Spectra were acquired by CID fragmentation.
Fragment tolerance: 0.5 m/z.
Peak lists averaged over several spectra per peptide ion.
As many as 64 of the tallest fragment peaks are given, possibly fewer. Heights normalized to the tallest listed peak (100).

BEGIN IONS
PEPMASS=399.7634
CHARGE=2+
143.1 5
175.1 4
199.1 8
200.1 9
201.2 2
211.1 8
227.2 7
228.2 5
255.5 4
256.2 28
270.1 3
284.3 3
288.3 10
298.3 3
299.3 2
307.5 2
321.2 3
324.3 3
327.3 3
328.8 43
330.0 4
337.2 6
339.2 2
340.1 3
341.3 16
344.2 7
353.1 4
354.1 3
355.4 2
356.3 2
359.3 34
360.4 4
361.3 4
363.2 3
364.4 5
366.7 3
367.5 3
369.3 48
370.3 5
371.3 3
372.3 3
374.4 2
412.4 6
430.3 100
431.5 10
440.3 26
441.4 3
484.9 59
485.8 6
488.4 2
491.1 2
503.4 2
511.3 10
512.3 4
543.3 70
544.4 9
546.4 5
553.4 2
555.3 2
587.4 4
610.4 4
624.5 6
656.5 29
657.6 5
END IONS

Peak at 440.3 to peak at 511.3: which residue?
The residue mass of alanine (A) is 71.0, which matches the gap of 71.0.

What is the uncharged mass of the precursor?
It comes to 797.512 Da, via (m/z − 1.00728) × 2.

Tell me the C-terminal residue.
Arginine [R].

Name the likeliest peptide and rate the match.
AALLAALR
ID confidence: 99%

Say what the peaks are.
143.1 -> b2, 175.1 -> y1, 256.2 -> b3, 288.3 -> y2, 328.8 -> y6 2+, 341.3 -> y3-H2O or a4, 359.3 -> y3, 360.4 -> y3 isotope, 369.3 -> b4, 370.3 -> b4 isotope, 430.3 -> y4, 440.3 -> b5, 441.4 -> b5 isotope, 511.3 -> b6, 512.3 -> b6 isotope, 543.3 -> y5, 544.4 -> y5 isotope, 624.5 -> b7, 656.5 -> y6, 657.6 -> y6 isotope